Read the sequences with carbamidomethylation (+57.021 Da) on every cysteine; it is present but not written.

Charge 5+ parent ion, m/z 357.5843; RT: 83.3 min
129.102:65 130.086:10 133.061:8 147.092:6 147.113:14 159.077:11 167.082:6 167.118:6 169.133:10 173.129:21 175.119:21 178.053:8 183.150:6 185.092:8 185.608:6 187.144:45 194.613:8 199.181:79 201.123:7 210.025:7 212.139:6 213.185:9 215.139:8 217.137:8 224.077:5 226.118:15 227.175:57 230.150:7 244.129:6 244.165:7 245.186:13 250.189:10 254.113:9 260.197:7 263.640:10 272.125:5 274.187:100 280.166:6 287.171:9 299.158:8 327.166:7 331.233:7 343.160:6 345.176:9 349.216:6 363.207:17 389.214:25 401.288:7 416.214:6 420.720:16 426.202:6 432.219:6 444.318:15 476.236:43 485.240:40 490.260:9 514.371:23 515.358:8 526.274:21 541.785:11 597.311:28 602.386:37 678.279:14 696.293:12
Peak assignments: 175.119 -> y1; 212.139 -> b2-H2O; 230.150 -> b2; 263.640 -> y4++; 274.187 -> y2; 299.158 -> y5++; 327.166 -> b3-H2O; 343.160 -> b7-NH3++; 345.176 -> b3; 363.207 -> y6++; 389.214 -> y3; 416.214 -> b4; 420.720 -> y7++; 476.236 -> y8-H2O++; 485.240 -> y8++; 526.274 -> y4; 541.785 -> y9++; 597.311 -> y5
Ranking:
1. TKDAGQTIEDKAHDVR (0.99)
Modified residues: none | Chemical formula: C73H122N24O28 | Theoretical neutral mass: 1782.8860 Da | Precursor error: -0.5 ppm | Protein match: Oleosin 5 (At3g01570, Q9SS98) | Residues the ladder does not order: T1-K2, G5-T7

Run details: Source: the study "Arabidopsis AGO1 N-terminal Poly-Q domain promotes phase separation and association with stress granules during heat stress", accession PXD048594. In terms of species, the sample is from Arabidopsis thaliana. Experimental condition: material: seedlings, GFP immunoprecipitate. Proteolytic enzyme: trypsin. Spectrometer: Q Exactive Plus.